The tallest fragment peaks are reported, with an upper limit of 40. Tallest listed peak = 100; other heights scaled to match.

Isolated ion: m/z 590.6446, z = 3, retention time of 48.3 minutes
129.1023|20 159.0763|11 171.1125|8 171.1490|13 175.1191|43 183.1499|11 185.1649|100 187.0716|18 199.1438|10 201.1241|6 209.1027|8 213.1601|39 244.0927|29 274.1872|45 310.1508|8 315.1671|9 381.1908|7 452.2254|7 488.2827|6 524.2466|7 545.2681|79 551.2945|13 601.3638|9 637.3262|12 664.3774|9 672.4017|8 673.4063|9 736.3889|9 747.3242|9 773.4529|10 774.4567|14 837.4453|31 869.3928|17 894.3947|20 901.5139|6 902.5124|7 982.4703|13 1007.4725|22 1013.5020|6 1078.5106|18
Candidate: VIVAATHAIFSDPASDR - 90%
Elemental formula: C78H124N22O25 | Error: +0.7 ppm | Intensity explained: 51% | Backbone bonds with an ion: 7 of 16 | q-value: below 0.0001 | Precursor neutral mass: 1768.912 Da
Annotation:
129.1023|20 [?] 159.0763|11 [internal AS] 171.1125|8 [internal VA] 171.1490|13 [?] 175.1191|43 [y1] 183.1499|11 [?] 185.1649|100 [a2] 187.0716|18 [?] 199.1438|10 [?] 201.1241|6 [?] 209.1027|8 [internal HA] 213.1601|39 [b2] 244.0927|29 [?] 274.1872|45 [?] 310.1508|8 [internal ATH] 315.1671|9 [?] 381.1908|7 [internal AATH] 452.2254|7 [?] 488.2827|6 [?] 524.2466|7 [?] 545.2681|79 [y5] 551.2945|13 [?] 601.3638|9 [?] 637.3262|12 [?] 664.3774|9 [?] 672.4017|8 [?] 673.4063|9 [?] 736.3889|9 [?] 747.3242|9 [y7] 773.4529|10 [?] 774.4567|14 [?] 837.4453|31 [?] 869.3928|17 [?] 894.3947|20 [y8] 901.5139|6 [?] 902.5124|7 [?] 982.4703|13 [?] 1007.4725|22 [y9] 1013.5020|6 [?] 1078.5106|18 [y10]
Likely co-fragmented peptide: KKVPLSTLQTALVDVR, 3+, precursor 590.03. Ions: y2 274.1872, y4 488.2827, y5 601.3638, y6 672.4017, y7 773.4529, y8 901.5139

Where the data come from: Species of origin: Microbacterium sp. The digestion used trypsin. The mass spectrometer was Q Exactive HF.